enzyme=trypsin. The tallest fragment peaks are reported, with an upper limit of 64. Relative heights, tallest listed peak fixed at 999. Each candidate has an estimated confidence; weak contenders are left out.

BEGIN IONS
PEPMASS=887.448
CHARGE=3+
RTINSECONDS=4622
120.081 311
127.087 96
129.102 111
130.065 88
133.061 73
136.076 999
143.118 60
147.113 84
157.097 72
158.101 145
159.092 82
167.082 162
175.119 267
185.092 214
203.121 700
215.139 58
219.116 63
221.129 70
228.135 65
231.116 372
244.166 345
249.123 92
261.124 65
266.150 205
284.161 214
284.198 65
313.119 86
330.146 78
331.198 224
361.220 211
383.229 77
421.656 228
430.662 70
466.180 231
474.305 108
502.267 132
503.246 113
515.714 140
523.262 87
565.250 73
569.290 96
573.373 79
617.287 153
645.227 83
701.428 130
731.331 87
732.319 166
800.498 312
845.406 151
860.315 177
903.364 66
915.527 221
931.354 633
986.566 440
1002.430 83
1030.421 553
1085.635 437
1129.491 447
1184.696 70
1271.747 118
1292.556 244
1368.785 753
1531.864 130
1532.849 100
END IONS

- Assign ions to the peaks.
  y1 +R 175.119, y3 +SV 361.220, y4 +L 474.305, y5 +V 573.373, y6 +Q 701.428, y7 +V 800.498, y8 +D 915.527, y9 +A 986.566, y10 +V 1085.635, y11 +V 1184.696, y13 +PS 1368.785, y14 +Y 1531.864, b6 645.227, b9 +ASG 860.315, b9++ 430.662, b10 +A 931.354, b10++ 466.180, b11 +V 1030.421, b11++ 515.714, b12 +V 1129.491, b12++ 565.250, b13 +Y 1292.556, b9-H2O++ 421.656, a10 903.364, a11 1002.430, internal PS-CO 157.097, internal PS-H2O 167.082, internal PS 185.092, internal VQ 228.135, internal YP 261.124, internal PSV-H2O 266.150, internal PSV 284.161, internal PSVV 383.229, internal PSVVAD 569.290, immonium Y 136.076

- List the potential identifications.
  HYDGGDASGAVVYPSVVADVQVLSVR (confidence 0.99)

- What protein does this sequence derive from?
  Phosphoglucomutase (PTSG_07123, F2UE45, Salpingoeca rosetta), residues 479 to 504.

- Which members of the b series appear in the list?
  b6, b9, b10, b11, b12 and b13.

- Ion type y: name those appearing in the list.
  y1, y3, y4, y5, y6, y7, y8, y9, y10, y11, y13 and y14.

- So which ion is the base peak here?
  The signal at m/z 136.076 corresponds to immonium Y, namely the immonium ion of tyrosine.